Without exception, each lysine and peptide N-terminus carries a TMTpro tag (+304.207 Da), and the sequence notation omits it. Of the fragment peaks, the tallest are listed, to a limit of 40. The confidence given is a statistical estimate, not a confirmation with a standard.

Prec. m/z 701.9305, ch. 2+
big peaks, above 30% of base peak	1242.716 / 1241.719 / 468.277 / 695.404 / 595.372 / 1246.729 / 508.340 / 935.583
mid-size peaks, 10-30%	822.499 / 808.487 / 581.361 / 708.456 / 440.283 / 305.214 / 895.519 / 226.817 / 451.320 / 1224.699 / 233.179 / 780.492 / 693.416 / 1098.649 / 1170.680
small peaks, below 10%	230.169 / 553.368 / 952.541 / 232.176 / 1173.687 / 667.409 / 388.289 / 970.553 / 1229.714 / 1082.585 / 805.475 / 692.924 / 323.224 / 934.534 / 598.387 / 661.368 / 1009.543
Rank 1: YLNLSGK, probability 99%
Theoretical neutral mass: 1401.8477 Da; Bonds covered: 6 of 6
Fragment annotation: cleaved tag 305.214, a_1 440.283, y_1 451.320, b_1 468.277, y_2 508.340, a_2 553.368, b_2 581.361, y_3 595.372, a_3 667.409, precursor-H2O^2 692.924, precursor-NH3^2 693.416, b_3 695.404, y_4 708.456, a_4 780.492, y_5-NH3 805.475, b_4 808.487, y_5 822.499, b_5 895.519, b_6-H2O 934.534, y_6 935.583, b_6 952.541

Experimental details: Protease used: trypsin. Instrument for these spectra: Orbitrap Fusion Lumos.